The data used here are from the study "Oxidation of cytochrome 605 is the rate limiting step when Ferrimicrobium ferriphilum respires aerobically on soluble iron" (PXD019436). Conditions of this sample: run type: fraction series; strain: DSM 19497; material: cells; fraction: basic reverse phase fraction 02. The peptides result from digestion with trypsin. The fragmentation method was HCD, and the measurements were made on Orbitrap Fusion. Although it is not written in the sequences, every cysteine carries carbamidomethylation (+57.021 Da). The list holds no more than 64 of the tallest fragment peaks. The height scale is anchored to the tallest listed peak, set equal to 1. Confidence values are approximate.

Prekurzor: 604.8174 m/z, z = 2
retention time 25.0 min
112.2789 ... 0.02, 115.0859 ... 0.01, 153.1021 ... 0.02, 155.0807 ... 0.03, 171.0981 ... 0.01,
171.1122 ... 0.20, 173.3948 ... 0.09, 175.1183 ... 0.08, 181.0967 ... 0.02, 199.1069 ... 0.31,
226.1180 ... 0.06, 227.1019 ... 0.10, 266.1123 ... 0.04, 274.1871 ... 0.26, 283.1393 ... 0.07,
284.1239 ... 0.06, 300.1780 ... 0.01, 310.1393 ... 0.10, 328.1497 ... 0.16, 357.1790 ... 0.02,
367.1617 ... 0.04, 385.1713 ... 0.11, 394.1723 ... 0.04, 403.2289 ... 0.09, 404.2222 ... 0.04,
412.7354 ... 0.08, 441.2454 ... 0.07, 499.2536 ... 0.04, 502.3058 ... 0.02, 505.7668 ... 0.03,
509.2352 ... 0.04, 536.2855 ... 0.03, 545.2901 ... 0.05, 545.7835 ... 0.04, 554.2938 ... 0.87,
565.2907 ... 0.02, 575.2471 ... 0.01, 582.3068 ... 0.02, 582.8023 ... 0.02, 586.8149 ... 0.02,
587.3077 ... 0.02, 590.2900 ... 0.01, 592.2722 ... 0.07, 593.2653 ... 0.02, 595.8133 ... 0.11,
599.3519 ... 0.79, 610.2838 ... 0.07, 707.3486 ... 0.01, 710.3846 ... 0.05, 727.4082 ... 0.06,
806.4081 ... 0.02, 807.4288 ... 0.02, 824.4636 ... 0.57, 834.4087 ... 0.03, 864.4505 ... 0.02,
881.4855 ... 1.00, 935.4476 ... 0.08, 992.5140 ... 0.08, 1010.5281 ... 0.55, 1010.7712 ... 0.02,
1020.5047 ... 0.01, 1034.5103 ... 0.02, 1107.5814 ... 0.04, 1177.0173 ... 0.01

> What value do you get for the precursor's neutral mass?
M = (m/z − 1.00728) × 2 = 1207.620 Da.

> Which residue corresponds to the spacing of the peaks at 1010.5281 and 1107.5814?
The distance between the peaks is 97.0533, which fits the residue mass of proline (P), 97.0528.

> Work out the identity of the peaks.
[(881.49, "y8"), (554.29, "y10^2+"), (599.35, "y5"), (824.46, "y7"), (1010.53, "y9"), (199.11, "b2"), (274.19, "y2"), (171.11, "a2"), (328.15, "b3"), (595.81, "p-H2O^2+"), (385.17, "b4"), (227.10, "int(PE)"), (310.14, "b3-H2O"), (403.23, "y3"), (175.12, "y1"), (992.51, "y9-H2O"), (935.45, "b9"), (412.74, "y7^2+"), (610.28, "b6"), (283.14, "int(GPQ)"), (592.27, "b6-H2O"), (441.25, "y8^2+"), (226.12, "int(PQ)"), (727.41, "y6"), (284.12, "int(PEG)"), (545.29, "y10-H2O^2+"), (710.38, "y6-NH3"), (1107.58, "y10"), (367.16, "b4-H2O"), (404.22, "y7-NH3^2+"), (509.24, "int(PEGPQ)"), (266.11, "int(PEG-H2O)"), (545.78, "y10-NH3^2+"), (505.77, "y9^2+"), (155.08, "int(GP)"), (806.41, "b8"), (864.45, "y8-NH3"), (1034.51, "b10"), (181.10, "b2-H2O"), (807.43, "y7-NH3"), (357.18, "a4"), (300.18, "y5^2+")]

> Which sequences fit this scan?
TPEGPQPVEVR
Match probability: 99%

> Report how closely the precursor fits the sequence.
Calculated m/z 604.8171 implies an error of +0.5 ppm.

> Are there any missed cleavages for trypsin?
It has none.